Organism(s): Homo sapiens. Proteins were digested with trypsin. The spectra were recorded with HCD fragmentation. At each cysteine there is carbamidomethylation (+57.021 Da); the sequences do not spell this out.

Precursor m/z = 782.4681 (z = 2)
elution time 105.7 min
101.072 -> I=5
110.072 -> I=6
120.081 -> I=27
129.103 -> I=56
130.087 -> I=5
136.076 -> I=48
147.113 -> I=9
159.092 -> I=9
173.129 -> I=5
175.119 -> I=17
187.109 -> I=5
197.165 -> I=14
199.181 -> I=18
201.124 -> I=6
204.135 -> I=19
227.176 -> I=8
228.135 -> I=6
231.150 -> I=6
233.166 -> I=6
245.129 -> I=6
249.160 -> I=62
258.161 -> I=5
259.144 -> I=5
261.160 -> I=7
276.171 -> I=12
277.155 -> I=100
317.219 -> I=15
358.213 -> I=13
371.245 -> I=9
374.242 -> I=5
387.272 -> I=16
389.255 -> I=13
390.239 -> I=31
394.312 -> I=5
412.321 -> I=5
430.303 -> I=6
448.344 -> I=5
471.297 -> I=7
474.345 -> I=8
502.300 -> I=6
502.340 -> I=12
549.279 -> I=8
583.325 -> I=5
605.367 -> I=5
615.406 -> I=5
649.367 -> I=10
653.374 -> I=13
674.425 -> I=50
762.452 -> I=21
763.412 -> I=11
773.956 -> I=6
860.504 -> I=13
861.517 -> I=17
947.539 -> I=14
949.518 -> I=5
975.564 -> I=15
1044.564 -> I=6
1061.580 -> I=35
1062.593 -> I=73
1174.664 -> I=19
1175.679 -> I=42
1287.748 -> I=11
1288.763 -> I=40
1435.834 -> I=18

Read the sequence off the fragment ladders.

The precursor, m/z 782.4681 with charge state 2+, has neutral mass 1562.922 Da.

From a start of water plus a proton (19.018), the y ions read from the C-terminal end:
y1 175.119: +156.101 = R
y3 387.272: +212.153 = a gap that may be L/I + V (this step gives no order)
y4 502.300: +115.028 = D
y5 649.367: +147.067 = F
y6 762.452: +113.085 = L/I
y7 861.517: +99.065 = V
y8 975.564: +114.047 = N
y9 1062.593: +87.029 = S
y10 1175.679: +113.086 = L/I
y11 1288.763: +113.084 = L/I
y12 1435.834: +147.071 = F
Going from the last y ion to the whole peptide (MH+): 128.09 = K

b ladder from the N-terminus, baseline proton = 1.007:
b2 276.171: +275.164 = a gap that may be F + K (this step gives no order)
b3 389.255: +113.084 = L/I
b4 502.340: +113.085 = L/I

From these steps alone: KFLLSNVLFD{212.153}R. L is written for L/I.

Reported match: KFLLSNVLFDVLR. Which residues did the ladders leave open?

VL accounts for the 212.153 gap (calc. 212.152).
The peptide's calculated mass is 1562.918 Da.

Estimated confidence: almost certain
Peaks accounted for:
1062.593 y(9)
1175.679 y(10)
1288.763 y(11)
120.081 imm(F)
762.452 y(6)
1435.834 y(12)
175.119 y(1)
861.517 y(7)
387.272 y(3)
975.564 y(8)
389.255 b(3)
276.171 b(2)
502.340 b(4)
649.367 y(5)
371.245 b(3)-H2O
474.345 a(4)
773.956 precursor-NH3(2+)
502.300 y(4)
259.144 b(2)-NH3
258.161 b(2)-H2O
374.242 FLL internal
Probably mixed in: IYLINSWPFLLGK, 2+, precursor 782.45. Ions: y(1) 147.113, y(2) 204.135, b(2) 277.155, y(3) 317.219, b(3) 390.239, y(4) 430.303, y(6) 674.425, y(7) 860.504, y(8) 947.539, y(9) 1061.580, y(10) 1174.664, y(11) 1287.748